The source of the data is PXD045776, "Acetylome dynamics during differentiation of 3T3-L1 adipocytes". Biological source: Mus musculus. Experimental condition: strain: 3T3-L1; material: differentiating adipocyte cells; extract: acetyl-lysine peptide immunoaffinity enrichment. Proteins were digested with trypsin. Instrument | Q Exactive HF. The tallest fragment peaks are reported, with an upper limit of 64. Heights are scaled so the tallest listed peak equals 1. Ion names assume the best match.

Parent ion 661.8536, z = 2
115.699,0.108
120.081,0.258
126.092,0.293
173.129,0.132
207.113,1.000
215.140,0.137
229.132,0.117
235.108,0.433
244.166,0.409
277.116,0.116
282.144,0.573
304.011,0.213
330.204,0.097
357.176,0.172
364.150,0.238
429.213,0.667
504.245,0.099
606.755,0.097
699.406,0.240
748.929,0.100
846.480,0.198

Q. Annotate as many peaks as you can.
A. 244.166 = y2 | 699.406 = y6 | 846.480 = y7 | 235.108 = b2 | 364.150 = b3 | 207.113 = a2 | 357.176 = internal ADK(ac) | 504.245 = internal FADK(ac) | 120.081 = immonium F | 126.092 = immonium K(ac)-17

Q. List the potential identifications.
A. SFELFADK(ac)VPK (almost certain, 99%)

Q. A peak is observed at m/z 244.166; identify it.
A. That's y2 at m/z 244.166, in other words the last 2 residues (PK), charge 1+.

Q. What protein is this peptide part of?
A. Peptidyl-prolyl cis-trans isomerase A (Ppia, P17742), residues 21 to 31.

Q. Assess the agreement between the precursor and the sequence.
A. Theory gives m/z 661.8532; the error is then +0.6 ppm.